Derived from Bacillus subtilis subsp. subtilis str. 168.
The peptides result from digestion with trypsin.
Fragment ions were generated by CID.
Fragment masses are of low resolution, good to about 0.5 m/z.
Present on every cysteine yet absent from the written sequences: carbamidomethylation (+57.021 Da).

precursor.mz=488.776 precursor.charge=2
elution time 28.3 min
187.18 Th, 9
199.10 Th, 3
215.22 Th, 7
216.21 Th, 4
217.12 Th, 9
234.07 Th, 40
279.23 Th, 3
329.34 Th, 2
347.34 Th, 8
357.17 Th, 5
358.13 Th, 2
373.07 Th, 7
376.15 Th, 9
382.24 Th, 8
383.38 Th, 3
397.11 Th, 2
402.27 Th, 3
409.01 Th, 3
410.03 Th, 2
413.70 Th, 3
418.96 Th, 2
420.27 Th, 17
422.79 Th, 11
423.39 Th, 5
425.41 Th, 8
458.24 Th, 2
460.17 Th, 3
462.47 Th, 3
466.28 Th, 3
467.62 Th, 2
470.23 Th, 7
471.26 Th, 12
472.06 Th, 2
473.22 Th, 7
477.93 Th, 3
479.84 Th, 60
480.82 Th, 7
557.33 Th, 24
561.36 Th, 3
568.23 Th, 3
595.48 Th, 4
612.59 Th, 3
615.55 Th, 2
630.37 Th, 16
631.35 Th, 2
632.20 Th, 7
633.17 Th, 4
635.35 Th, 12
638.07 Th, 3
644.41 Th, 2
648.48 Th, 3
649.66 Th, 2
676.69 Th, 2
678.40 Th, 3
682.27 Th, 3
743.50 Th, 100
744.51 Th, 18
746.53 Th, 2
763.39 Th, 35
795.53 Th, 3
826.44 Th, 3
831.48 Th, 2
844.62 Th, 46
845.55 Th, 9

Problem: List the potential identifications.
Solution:
- KFGSPLITN [0.99]

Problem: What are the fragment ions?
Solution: 217.12 -> y2-NH3; 234.07 -> y2; 347.34 -> y3; 402.27 -> b4-H2O; 420.27 -> b4; 422.79 -> b8^2+; 479.84 -> prec-H2O^2+; 557.33 -> y5; 630.37 -> b6; 631.35 -> b6 iso1; 644.41 -> y6; 743.50 -> b7; 744.51 -> b7 iso1; 826.44 -> b8-H2O; 831.48 -> y8-NH3; 844.62 -> b8; 845.55 -> b8 iso1

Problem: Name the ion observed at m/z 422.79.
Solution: The peak at m/z 422.79 is the ion b8^2+, which here means the first 8 residues (KFGSPLIT), charge 2+.

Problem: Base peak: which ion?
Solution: m/z 743.50 is identified as b7, representing the first 7 residues (KFGSPLI), charge 1+.

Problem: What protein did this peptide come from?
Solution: Chaperonin GroEL (groEL, P28598), residues 42 to 50.

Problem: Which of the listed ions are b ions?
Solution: b4, b6, b7 and b8.